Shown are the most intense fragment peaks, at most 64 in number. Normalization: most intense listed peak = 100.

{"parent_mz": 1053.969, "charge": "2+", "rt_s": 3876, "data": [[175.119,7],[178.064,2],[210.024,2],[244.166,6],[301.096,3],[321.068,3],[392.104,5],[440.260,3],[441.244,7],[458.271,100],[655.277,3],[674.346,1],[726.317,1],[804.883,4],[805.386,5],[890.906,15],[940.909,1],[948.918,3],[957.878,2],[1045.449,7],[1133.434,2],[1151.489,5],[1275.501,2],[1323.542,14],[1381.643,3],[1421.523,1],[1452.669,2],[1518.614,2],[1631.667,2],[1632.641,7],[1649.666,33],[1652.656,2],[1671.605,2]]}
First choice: NPDGDRAPWC(cam)YTTDPSVR
Chance of being right: 0.90
Runners-up: -
PTMs: carbamidomethylation on C10
Chemical formula: C89H131N27O31S
Intensity explained: 77%
Cleavages seen: 7 of 17
Neutral mass: 2105.923 Da
What each peak is: 175.119 is y1, 458.271 is y4, 674.346 is y6, 1452.669 is y12, 804.883 is y13²⁺, 890.906 is y15²⁺, 655.277 is b6, 726.317 is b7, 1649.666 is b14, 440.260 is y4-H2O, 441.244 is y4-NH3, 1631.667 is b14-H2O, 1632.641 is b14-NH3, 1045.449 is prec-NH3²⁺, 805.386 is y13²⁺ isotope

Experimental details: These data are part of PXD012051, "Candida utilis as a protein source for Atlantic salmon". Sample from Salmo salar. Conditions of this sample: material: blood plasma. The sample was digested using trypsin. The mass spectrometer used for acquisition was Q Exactive.